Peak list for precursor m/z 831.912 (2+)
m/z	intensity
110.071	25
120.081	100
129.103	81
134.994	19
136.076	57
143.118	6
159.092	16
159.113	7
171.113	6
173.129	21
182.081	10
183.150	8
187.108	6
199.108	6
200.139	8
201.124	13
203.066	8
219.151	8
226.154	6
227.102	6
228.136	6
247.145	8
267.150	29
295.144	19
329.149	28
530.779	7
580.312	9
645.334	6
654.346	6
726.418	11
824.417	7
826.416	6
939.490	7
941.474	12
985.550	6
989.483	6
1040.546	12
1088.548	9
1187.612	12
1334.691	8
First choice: SDYKGKYVVFFFY (99%)
Chemical formula: C85H111N15O20
Calculated mass: 1661.8130 Da
Matched intensity: 39%
Bonds covered: 6 of 12
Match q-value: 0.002
Protein's organism: Homo sapiens
Precursor neutral mass: 1661.809 Da
Order not fixed by the main ion series: S1-D2, Y3-V8
Explained peaks: 182.081 = y1 | 329.149 = y2 | 203.066 = b2 | 941.474 = b8 | 1040.546 = b9 | 1187.612 = b10 | 1334.691 = b11 | 120.081 = Imm-F | 136.076 = Imm-Y

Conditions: The study's record names Escherichia coli and Homo sapiens. Sample conditions: strain: A549; material: cells. The samples were not digested with a protease. Fragmentation: HCD; instrument: Orbitrap Exploris 480.